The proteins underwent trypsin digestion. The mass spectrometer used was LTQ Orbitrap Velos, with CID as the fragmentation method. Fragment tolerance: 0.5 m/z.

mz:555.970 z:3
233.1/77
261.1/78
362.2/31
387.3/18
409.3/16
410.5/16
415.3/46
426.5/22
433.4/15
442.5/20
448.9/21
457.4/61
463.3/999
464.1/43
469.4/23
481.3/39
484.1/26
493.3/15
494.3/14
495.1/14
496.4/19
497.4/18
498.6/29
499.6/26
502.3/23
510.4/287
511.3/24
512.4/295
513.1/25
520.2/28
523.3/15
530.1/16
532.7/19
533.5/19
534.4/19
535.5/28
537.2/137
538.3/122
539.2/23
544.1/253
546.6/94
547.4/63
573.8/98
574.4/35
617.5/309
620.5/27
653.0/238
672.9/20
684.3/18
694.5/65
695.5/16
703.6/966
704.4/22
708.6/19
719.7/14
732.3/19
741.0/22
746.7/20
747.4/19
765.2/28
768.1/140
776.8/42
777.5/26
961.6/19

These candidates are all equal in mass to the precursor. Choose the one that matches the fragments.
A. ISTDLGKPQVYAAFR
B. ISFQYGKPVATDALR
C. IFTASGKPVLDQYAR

Final answer: C, IFTASGKPVLDQYAR.

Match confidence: 99%
Identified fragments: 463.3 y13-H2O^3, 703.6 y13^2, 617.5 y11^2, 512.4 y14-H2O^3, 653.0 y12^2, 768.1 y14-H2O^2, 537.2 y4, 573.8 y10^2, 261.1 b2, 233.1 a2, 776.8 y14^2, 481.3 y8^2, 362.2 b3, 765.2 y6, 502.3 b5-H2O